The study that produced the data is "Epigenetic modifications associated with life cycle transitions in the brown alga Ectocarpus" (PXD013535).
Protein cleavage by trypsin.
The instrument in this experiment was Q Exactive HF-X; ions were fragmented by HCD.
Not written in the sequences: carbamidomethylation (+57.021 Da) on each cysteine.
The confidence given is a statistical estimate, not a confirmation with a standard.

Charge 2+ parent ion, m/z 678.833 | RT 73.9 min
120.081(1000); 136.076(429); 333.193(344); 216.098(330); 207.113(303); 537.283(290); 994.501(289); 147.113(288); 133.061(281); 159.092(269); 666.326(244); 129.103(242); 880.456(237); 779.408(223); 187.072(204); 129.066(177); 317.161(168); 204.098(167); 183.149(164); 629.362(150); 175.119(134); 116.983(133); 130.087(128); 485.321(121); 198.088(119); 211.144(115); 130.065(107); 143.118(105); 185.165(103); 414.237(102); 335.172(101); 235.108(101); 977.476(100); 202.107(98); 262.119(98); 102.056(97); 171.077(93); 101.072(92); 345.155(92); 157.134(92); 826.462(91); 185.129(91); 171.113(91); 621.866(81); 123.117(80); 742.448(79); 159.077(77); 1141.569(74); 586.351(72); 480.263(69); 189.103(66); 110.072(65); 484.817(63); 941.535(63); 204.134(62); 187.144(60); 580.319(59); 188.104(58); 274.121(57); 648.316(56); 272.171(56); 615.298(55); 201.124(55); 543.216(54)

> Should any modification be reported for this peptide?
No, there is none to report.

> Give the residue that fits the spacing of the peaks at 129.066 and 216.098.
The step is 87.032; serine (S) has residue mass 87.032 and matches it.

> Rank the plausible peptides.
AGSFNTLEGFWK (prob. 99%)

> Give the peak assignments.
147.113 = y1; 333.193 = y2; 480.263 = y3; 537.283 = y4; 666.326 = y5; 779.408 = y6; 880.456 = y7; 994.501 = y8; 1141.569 = y9; 129.066 = b2; 216.098 = b3; 129.103 = y1-18; 130.087 = y1-17; 648.316 = y5-18; 977.476 = y8-17; 198.088 = b3-18; 345.155 = b4-18; 101.072 = a2; 188.104 = a3; 159.077 = int(EG-28); 187.072 = int(EG); 207.113 = int(SF-28); 235.108 = int(SF); 262.119 = int(FN); 102.056 = imm E; 120.081 = imm F; 159.092 = imm W

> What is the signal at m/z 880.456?
Identity of m/z 880.456: y7 - the last 7 residues (TLEGFWK), charge 1+.

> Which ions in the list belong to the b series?
b2 and b3.

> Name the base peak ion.
What appears at m/z 120.081 is imm F, namely the immonium ion of phenylalanine.